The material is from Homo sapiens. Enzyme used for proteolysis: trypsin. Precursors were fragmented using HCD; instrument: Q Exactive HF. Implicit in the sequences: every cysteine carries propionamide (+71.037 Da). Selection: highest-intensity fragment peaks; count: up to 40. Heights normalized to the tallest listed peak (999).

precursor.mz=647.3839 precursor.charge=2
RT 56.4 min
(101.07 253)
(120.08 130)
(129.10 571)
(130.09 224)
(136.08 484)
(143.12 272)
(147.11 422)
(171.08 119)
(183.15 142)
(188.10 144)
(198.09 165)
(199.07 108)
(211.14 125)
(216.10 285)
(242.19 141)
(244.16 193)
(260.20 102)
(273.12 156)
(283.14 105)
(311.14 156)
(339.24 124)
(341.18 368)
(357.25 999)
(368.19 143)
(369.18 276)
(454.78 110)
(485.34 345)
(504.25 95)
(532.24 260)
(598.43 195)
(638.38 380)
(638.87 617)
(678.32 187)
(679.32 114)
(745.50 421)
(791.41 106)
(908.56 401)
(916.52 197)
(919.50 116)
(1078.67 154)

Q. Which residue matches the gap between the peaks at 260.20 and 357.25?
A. The residue mass of proline (P) is 97.05, which matches the gap of 97.05.

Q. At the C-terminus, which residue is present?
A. Residue: lysine (K).

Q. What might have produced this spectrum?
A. QSGLYFIKPLK
How sure: 99%
Close rivals: -

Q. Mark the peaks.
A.
  147.11 y1
  260.20 y2
  357.25 y3
  485.34 y4
  598.43 y5
  745.50 y6
  908.56 y7
  454.78 y7(2+)
  1078.67 y9
  216.10 b2
  273.12 b3
  129.10 y1-H2O
  130.09 y1-NH3
  242.19 y2-H2O
  339.24 y3-H2O
  198.09 b2-H2O
  199.07 b2-NH3
  368.19 b4-H2O
  369.18 b4-NH3
  532.24 b5-NH3
  678.32 b6-H2O
  791.41 b7-H2O
  919.50 b8-H2O
  101.07 a1
  188.10 a2
  638.38 prec-H2O(2+)
  183.15 PL-CO internal
  211.14 PL internal
  283.14 YF-CO internal
  311.14 YF internal
  120.08 imm. F
  136.08 imm. Y